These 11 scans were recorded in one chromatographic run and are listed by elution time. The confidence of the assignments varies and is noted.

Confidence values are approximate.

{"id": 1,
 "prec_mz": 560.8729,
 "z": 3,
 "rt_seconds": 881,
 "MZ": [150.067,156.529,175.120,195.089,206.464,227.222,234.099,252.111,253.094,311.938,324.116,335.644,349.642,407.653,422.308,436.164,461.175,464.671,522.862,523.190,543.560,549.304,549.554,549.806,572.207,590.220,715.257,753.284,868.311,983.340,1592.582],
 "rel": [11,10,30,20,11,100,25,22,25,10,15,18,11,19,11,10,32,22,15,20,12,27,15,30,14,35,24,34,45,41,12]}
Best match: GGHGHDHDDYEHC[+45.9877]R, 90%
Observed mass: 1679.597 Da
Fragment assignments: [(175.120, "y1 +R"), (324.116, "y2 +C[+45.9877]"), (461.175, "y3 +H"), (590.220, "y4 +E"), (753.284, "y5 +Y"), (868.311, "y6 +D"), (983.340, "y7 +D"), (715.257, "y11++"), (522.862, "y12+++ +H"), (252.111, "b3 +GGH"), (349.642, "b7++"), (464.671, "b9++ +DD"), (572.207, "y4-H2O"), (234.099, "b3-H2O"), (195.089, "internal GH"), (253.094, "internal HD")]

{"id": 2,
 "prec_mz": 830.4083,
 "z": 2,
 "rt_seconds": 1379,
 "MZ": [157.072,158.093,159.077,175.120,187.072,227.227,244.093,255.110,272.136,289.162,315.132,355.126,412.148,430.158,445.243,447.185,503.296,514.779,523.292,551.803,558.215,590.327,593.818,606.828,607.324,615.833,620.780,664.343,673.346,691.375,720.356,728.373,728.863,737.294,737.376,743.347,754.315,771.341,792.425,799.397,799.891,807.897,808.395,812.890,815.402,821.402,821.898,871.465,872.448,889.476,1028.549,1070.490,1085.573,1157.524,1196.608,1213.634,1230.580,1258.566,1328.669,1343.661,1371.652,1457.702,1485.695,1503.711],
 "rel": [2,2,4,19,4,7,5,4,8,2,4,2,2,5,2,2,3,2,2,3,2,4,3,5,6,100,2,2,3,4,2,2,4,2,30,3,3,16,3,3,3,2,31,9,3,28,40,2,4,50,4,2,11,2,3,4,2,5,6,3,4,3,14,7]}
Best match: GEQDQGRPTTSTLNR, 99%
Modifications: none | Calculated monoisotopic mass: 1658.7972 Da | Intensity explained: 84% | Backbone bonds with an ion: 13 of 14 | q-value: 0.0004 | Observed mass: 1658.802 Da
Fragment assignments: [(175.120, "y1 +R"), (289.162, "y2 +N"), (503.296, "y4 +TL"), (590.327, "y5 +S"), (691.375, "y6 +T"), (792.425, "y7 +T"), (889.476, "y8 +P"), (445.243, "y8++"), (523.292, "y9++ +R"), (551.803, "y10++ +G"), (615.833, "y11++ +Q"), (673.346, "y12++ +D"), (737.376, "y13++ +Q"), (187.072, "b2 +GE"), (315.132, "b3 +Q"), (430.158, "b4 +D"), (558.215, "b5 +Q"), (771.341, "b7 +GR"), (1070.490, "b10 +PTT"), (1157.524, "b11 +S"), (1258.566, "b12 +T"), (1371.652, "b13 +L"), (1485.695, "b14 +N"), (743.347, "b14++"), (158.093, "y1-NH3"), (272.136, "y2-NH3"), (871.465, "y8-H2O"), (872.448, "y8-NH3"), (1028.549, "y9-NH3"), (514.779, "y9-NH3++"), (1085.573, "y10-NH3"), (1213.634, "y11-NH3"), (606.828, "y11-H2O++"), (607.324, "y11-NH3++"), (1328.669, "y12-NH3"), (664.343, "y12-H2O++"), (728.373, "y13-H2O++"), (728.863, "y13-NH3++"), (412.148, "b4-H2O"), (754.315, "b7-NH3"), (620.780, "b12-H2O++"), (159.077, "a2"), (1230.580, "a12"), (1343.661, "a13"), (1457.702, "a14"), (821.402, "precursor-H2O++"), (821.898, "precursor-NH3++"), (244.093, "internal QD")]

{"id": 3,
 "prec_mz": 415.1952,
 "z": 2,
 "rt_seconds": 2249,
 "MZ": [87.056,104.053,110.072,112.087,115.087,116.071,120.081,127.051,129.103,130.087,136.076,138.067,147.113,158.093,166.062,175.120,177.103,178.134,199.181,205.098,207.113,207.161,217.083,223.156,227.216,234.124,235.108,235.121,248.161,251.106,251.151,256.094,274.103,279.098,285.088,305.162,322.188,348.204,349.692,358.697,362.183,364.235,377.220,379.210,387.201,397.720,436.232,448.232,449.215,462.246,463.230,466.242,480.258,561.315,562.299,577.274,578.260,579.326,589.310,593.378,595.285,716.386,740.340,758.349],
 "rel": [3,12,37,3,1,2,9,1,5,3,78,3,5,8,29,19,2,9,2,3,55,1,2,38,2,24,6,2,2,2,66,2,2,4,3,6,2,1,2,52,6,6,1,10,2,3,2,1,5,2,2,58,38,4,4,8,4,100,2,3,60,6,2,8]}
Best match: AYDTGFR, 99%
Modifications: none | Calculated monoisotopic mass: 828.3766 Da | Intensity explained: 39% | Backbone bonds with an ion: 6 of 6 | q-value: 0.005 | Observed mass: 828.376 Da
Fragment assignments: [(175.120, "y1 +R"), (322.188, "y2 +F"), (379.210, "y3 +G"), (480.258, "y4 +T"), (595.285, "y5 +D"), (758.349, "y6 +Y"), (235.108, "b2 +AY"), (158.093, "y1-NH3"), (305.162, "y2-NH3"), (362.183, "y3-NH3"), (462.246, "y4-H2O"), (463.230, "y4-NH3"), (577.274, "y5-H2O"), (578.260, "y5-NH3"), (740.340, "y6-H2O"), (207.113, "a2"), (256.094, "internal DTG-H2O"), (274.103, "internal DTG"), (112.087, "immonium R-NH3"), (120.081, "immonium F"), (136.076, "immonium Y")]

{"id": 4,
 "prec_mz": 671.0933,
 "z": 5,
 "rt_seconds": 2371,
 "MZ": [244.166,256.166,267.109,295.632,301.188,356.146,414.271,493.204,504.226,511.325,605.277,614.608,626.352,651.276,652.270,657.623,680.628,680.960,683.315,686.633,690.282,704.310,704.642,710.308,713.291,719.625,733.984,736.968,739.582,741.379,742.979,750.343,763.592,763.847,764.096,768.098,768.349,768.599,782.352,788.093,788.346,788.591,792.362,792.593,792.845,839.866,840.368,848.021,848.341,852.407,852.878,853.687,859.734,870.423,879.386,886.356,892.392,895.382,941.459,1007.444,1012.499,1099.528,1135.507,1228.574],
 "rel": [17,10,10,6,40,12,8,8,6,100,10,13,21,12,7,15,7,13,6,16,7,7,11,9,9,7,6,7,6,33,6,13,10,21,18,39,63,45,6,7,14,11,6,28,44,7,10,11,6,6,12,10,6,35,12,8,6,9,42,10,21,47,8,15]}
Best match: S(ph)PPEEHSAVEQQKQDSEHESAAEDDPLGPK, 50%; or SPPEEHSAVEQQKQDS(ph)EHESAAEDDPLGPK, 25%; or SPPEEHS(ph)AVEQQKQDSEHESAAEDDPLGPK, 10%
Observed mass: 3350.430 Da
Fragment assignments under the best match: [(244.166, "y2 +PK"), (301.188, "y3 +G"), (414.271, "y4 +L"), (511.325, "y5 +P"), (256.166, "y5++"), (626.352, "y6 +D"), (741.379, "y7 +D"), (870.423, "y8 +E"), (941.459, "y9 +A"), (1012.499, "y10 +A"), (1099.528, "y11 +S"), (1228.574, "y12 +E"), (683.315, "y13++ +H"), (852.407, "y8-H2O"), (782.352, "y15-H2O++"), (839.866, "y16-H2O++"), (267.109, "internal EH"), (356.146, "internal PEE"), (493.204, "internal PEEH"), (651.276, "internal PEEHSA"), (840.368, "y16-H2O++ isotope")]

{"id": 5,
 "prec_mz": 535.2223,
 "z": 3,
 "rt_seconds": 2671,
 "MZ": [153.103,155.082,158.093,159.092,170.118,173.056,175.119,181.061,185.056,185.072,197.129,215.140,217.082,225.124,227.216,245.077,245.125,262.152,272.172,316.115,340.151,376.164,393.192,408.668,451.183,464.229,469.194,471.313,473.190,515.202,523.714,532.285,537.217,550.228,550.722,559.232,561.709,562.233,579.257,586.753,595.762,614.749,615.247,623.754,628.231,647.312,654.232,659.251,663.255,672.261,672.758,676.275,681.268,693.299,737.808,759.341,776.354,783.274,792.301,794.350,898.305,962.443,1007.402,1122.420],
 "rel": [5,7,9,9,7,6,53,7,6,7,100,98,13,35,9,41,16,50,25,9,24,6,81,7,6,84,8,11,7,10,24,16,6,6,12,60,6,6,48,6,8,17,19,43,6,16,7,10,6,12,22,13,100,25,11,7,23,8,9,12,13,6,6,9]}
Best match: ELDEATETNDAMSR with a sodium ion in place of a proton (+21.982 Da) (unlocalised), 90%
Observed mass: 1602.645 Da
Fragment assignments: [(175.119, "y1 +R"), (262.152, "y2 +S"), (393.192, "y3 +M"), (464.229, "y4 +A"), (579.257, "y5 +D"), (693.299, "y6 +N"), (794.350, "y7 +T"), (473.190, "y8++ +E(na)"), (523.714, "y9++ +T"), (559.232, "y10++ +A"), (623.754, "y11++ +E"), (681.268, "y12++ +D"), (737.808, "y13++ +L"), (158.093, "y1-NH3"), (245.125, "y2-NH3"), (376.164, "y3-NH3"), (562.233, "y5-NH3"), (676.275, "y6-NH3"), (515.202, "y9-NH3++"), (550.228, "y10-H2O++"), (550.722, "y10-NH3++"), (614.749, "y11-H2O++"), (672.261, "y12-H2O++"), (672.758, "y12-NH3++"), (225.124, "b2-H2O"), (340.151, "b3-H2O"), (469.194, "b4-H2O"), (792.301, "b7-H2O"), (1007.402, "b9-H2O"), (1122.420, "b10-H2O"), (215.140, "a2"), (217.082, "internal DE-CO"), (245.077, "internal DE"), (316.115, "internal DEA"), (615.247, "y11-H2O++ isotope")]

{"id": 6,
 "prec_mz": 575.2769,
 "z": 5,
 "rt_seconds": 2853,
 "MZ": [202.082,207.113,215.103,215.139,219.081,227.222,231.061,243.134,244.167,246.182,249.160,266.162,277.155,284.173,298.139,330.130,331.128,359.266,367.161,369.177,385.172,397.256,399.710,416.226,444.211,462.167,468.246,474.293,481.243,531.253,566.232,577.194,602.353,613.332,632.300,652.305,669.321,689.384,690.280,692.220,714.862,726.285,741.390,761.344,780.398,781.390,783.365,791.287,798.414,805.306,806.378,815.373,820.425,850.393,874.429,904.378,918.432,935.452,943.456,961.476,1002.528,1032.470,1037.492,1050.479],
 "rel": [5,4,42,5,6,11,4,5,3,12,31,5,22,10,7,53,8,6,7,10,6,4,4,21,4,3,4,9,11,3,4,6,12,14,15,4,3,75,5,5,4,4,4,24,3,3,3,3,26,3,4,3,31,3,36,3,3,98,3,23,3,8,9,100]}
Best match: NSSYVHGGLDNN(deam)GKPAEAVYGQSEIHK, 70%; or NSSYVHGGLDN(deam)NGKPAEAVYGQSEIHK, 15%
Observed mass: 2871.348 Da
Fragment assignments under the best match: [(284.173, "y2 +HK"), (397.256, "y3 +I"), (613.332, "y5 +SE"), (741.390, "y6 +Q"), (798.414, "y7 +G"), (399.710, "y7++"), (961.476, "y8 +Y"), (481.243, "y8++"), (714.862, "y13++"), (202.082, "b2 +NS"), (266.162, "y2-H2O"), (780.398, "y7-H2O"), (781.390, "y7-NH3")]

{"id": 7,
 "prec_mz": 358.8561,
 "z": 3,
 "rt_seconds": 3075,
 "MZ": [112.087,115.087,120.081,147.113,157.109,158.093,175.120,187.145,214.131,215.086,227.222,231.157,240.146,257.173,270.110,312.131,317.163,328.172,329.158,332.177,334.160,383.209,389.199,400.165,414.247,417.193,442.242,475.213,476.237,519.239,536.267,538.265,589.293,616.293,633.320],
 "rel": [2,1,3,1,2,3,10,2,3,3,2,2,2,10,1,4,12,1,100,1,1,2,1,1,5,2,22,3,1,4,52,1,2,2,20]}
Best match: RGDLPFT(-h2o)MR, 85%
Modifications: dehydration on T7 | Calculated monoisotopic mass: 1073.5440 Da | Intensity explained: 87% | Backbone bonds with an ion: 6 of 8 | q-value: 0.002 | Observed mass: 1073.546 Da
Fragment assignments: [(175.120, "y1 +R"), (389.199, "y3 +T(-h2o)M"), (536.267, "y4 +F"), (633.320, "y5 +P"), (317.163, "y5++"), (214.131, "b2 +RG"), (329.158, "b3 +D"), (442.242, "b4 +L"), (157.109, "y1-H2O"), (158.093, "y1-NH3"), (519.239, "y4-NH3"), (616.293, "y5-NH3"), (312.131, "b3-NH3"), (414.247, "a4"), (215.086, "internal T(-h2o)M"), (112.087, "immonium R-NH3"), (120.081, "immonium F")]

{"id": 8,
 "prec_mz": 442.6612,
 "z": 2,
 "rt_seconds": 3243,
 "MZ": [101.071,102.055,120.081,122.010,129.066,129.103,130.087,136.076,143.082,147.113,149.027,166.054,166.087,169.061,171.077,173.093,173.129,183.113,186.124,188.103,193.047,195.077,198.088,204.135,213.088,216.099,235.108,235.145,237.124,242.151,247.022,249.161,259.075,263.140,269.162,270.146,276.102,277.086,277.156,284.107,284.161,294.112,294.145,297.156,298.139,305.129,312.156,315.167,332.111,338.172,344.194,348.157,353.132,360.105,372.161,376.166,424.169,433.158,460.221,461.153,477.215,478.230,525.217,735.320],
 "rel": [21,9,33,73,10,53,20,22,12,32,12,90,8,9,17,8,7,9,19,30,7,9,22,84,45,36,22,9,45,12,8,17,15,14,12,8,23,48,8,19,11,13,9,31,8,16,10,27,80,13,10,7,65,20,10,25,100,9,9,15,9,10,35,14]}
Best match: C[+45.9877]N[-17.0265]ITAC[+45.9877]GK, 40%
Observed mass: 883.308 Da
Fragment assignments: [(147.113, "y1 +K"), (204.135, "y2 +G"), (353.132, "y3 +C[+45.9877]"), (424.169, "y4 +A"), (525.217, "y5 +T"), (735.320, "y7 +N[-17.0265]I"), (247.022, "b2 +C[+45.9877]N[-17.0265]"), (360.105, "b3 +I"), (461.153, "b4 +T"), (129.103, "y1-H2O"), (130.087, "y1-NH3"), (186.124, "y2-H2O"), (122.010, "a1"), (332.111, "a3"), (433.158, "a4"), (294.145, "internal N[-17.0265]IT-H2O"), (312.156, "internal N[-17.0265]IT")]

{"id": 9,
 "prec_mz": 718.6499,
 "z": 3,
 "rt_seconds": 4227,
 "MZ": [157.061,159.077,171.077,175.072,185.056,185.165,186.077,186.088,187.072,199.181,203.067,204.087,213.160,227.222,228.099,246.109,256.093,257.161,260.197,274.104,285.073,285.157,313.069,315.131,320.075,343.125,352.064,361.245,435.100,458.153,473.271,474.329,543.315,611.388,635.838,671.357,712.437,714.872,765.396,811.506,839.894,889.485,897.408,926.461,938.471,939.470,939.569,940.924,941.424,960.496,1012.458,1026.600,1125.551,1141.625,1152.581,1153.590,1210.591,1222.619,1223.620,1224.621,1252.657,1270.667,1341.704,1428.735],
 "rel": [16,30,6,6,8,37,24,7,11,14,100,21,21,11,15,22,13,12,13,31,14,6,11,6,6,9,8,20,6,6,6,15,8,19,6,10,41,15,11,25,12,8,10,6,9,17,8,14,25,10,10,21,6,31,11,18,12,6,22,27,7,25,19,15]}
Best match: SN[+0.9840]ASDC[+45.9877]TSAEDSQVTHLTLK, 90%
Observed mass: 2152.928 Da
Fragment assignments: [(260.197, "y2 +LK"), (361.245, "y3 +T"), (474.329, "y4 +L"), (611.388, "y5 +H"), (712.437, "y6 +T"), (811.506, "y7 +V"), (939.569, "y8 +Q"), (1026.600, "y9 +S"), (1141.625, "y10 +D"), (1270.667, "y11 +E"), (635.838, "y11++"), (1341.704, "y12 +A"), (671.357, "y12++"), (1428.735, "y13 +S"), (714.872, "y13++"), (765.396, "y14++ +T"), (839.894, "y15++ +C[+45.9877]"), (897.408, "y16++ +D"), (940.924, "y17++ +S"), (203.067, "b2 +SN[+0.9840]"), (274.104, "b3 +A"), (1252.657, "y11-H2O"), (185.056, "b2-H2O"), (256.093, "b3-H2O"), (343.125, "b4-H2O"), (458.153, "b5-H2O"), (175.072, "a2"), (246.109, "a3"), (159.077, "internal AS"), (187.072, "internal N[+0.9840]A"), (352.064, "internal SDC[+45.9877]"), (941.424, "y17++ isotope")]

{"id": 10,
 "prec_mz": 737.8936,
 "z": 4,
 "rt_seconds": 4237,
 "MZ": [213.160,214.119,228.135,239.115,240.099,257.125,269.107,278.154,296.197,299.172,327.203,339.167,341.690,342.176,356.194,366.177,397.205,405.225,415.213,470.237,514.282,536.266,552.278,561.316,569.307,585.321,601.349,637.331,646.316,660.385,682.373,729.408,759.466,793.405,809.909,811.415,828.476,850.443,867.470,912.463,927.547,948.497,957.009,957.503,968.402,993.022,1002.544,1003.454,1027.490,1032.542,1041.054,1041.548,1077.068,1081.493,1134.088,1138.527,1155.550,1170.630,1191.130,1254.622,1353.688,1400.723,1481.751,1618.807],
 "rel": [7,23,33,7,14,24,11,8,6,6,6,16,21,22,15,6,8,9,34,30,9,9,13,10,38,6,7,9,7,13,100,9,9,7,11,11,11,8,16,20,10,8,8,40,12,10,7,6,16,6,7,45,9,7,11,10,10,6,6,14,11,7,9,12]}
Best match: NVQQVINAPAPVVHQVVQN(deam)TEPAVHMK, 98%
Modifications: deamidation on N19 | Calculated monoisotopic mass: 2947.5338 Da | Intensity explained: 82% | Backbone bonds with an ion: 21 of 26 | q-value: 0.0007 | Observed mass: 2947.545 Da
Fragment assignments: [(278.154, "y2 +MK"), (415.213, "y3 +H"), (514.282, "y4 +V"), (585.321, "y5 +A"), (682.373, "y6 +P"), (341.690, "y6++"), (811.415, "y7 +E"), (912.463, "y8 +T"), (1027.490, "y9 +N(deam)"), (1155.550, "y10 +Q"), (1254.622, "y11 +V"), (1353.688, "y12 +V"), (1481.751, "y13 +Q"), (1618.807, "y14 +H"), (809.909, "y14++"), (957.503, "y17++ +PVV"), (993.022, "y18++ +A"), (1041.548, "y19++ +P"), (1077.068, "y20++ +A"), (214.119, "b2 +NV"), (342.176, "b3 +Q"), (470.237, "b4 +Q"), (569.307, "b5 +V"), (867.470, "b8 +INA"), (1134.088, "b21++"), (793.405, "y7-H2O"), (397.205, "y7-H2O++"), (1138.527, "y10-NH3"), (948.497, "y17-H2O++"), (1032.542, "y19-H2O++"), (552.278, "b5-NH3"), (850.443, "b8-NH3"), (213.160, "internal VI"), (228.135, "internal VQ"), (257.125, "internal QQ"), (269.107, "internal HM"), (296.197, "internal PVV"), (299.172, "internal INA"), (327.203, "internal VIN"), (356.194, "internal VQQ"), (405.225, "internal PAVH"), (536.266, "internal PAVHM"), (561.316, "internal PVVHQ"), (601.349, "internal PAPVVH"), (660.385, "internal PVVHQV")]

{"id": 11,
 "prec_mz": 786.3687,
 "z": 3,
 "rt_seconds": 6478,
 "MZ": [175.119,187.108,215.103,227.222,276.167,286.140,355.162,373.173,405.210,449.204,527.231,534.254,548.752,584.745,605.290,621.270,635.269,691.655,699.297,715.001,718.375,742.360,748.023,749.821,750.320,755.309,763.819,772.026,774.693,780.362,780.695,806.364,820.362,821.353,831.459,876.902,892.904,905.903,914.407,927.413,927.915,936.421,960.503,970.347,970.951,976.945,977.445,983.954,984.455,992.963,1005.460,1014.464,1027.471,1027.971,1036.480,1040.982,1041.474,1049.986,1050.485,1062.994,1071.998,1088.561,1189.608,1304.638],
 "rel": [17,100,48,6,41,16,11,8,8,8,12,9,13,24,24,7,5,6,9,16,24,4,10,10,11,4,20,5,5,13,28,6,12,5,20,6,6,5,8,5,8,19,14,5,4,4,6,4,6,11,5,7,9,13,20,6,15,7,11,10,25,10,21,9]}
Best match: DVASLSSQVQDTQELLAEETR and a potassium ion in place of a proton (+37.956 Da), position not fixed by the fragments, 90%
Observed mass: 2356.084 Da
Fragment assignments: [(175.119, "y1 +R"), (276.167, "y2 +T"), (405.210, "y3 +E"), (534.254, "y4 +E"), (605.290, "y5 +A"), (718.375, "y6 +L"), (831.459, "y7 +L"), (960.503, "y8 +E"), (1088.561, "y9 +Q"), (1189.608, "y10 +T"), (892.904, "y15++"), (936.421, "y16++ +S"), (992.963, "y17++ +L"), (1036.480, "y18++ +S"), (1071.998, "y19++ +A"), (715.001, "y19+++"), (748.023, "y20+++ +V"), (215.103, "b2 +DV"), (286.140, "b3 +A"), (373.173, "b4 +S"), (927.413, "y16-H2O++"), (927.915, "y16-NH3++"), (983.954, "y17-H2O++"), (984.455, "y17-NH3++"), (1027.471, "y18-H2O++"), (1027.971, "y18-NH3++"), (1062.994, "y19-H2O++"), (355.162, "b4-H2O"), (187.108, "a2"), (780.362, "precursor-H2O+++"), (780.695, "precursor-NH3+++")]

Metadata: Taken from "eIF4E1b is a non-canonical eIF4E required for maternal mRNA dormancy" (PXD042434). Derived from Danio rerio. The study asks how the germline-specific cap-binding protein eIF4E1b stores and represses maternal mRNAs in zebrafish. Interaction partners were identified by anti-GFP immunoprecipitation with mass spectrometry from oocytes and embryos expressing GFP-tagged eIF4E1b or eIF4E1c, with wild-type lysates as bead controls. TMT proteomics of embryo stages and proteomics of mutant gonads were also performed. Digestion: trypsin. The fragmentation method was HCD.